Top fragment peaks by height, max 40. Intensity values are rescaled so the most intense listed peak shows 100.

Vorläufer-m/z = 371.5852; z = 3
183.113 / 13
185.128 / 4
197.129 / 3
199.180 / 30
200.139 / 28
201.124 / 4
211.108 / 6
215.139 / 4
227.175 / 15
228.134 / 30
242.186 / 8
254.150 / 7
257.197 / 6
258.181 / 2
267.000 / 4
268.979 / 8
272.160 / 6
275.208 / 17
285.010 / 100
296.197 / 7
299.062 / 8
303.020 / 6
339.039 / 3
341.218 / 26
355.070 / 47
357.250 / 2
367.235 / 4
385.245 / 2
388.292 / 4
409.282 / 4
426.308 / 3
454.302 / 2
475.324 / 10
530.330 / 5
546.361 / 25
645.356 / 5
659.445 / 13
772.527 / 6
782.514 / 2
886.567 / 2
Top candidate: ILNLIASLKK - near certain
Elemental formula: C52H97N13O13
Precursor error: +0.8 ppm
Bonds covered: 7 of 9
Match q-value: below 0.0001
Protein match: ABC transporter, ATP-binding protein (CT0326, Q8KFK0)
Position in protein: 176-185
Taxon: Chlorobaculum tepidum
Observed mass: 1111.734 Da
Stretches of unproven order: none
Ion assignments: y(2) (275.208); y(3) (388.292); y(4) (475.324); y(5) (546.361); y(6) (659.445); y(7) (772.527); y(8) (886.567); y(8)+++ (296.197); b(2) (227.175); b(3) (341.218); b(4) (454.302); y(2)-H2O (257.197); y(2)-NH3 (258.181); a(2) (199.180); a(4) (426.308); int(IAS-H2O) (254.150); int(IAS) (272.160); int(LIAS) (385.245)

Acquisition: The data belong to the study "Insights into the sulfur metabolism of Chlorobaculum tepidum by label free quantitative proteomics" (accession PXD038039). The sample under study is from Chlorobaculum tepidum TLS. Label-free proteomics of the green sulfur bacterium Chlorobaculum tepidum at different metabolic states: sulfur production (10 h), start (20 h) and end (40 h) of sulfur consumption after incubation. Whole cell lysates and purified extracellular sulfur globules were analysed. Experimental condition: material: whole cell lysate; time: 40 hours post incubation. Cleaved with trypsin. The data were collected using HCD fragmentation.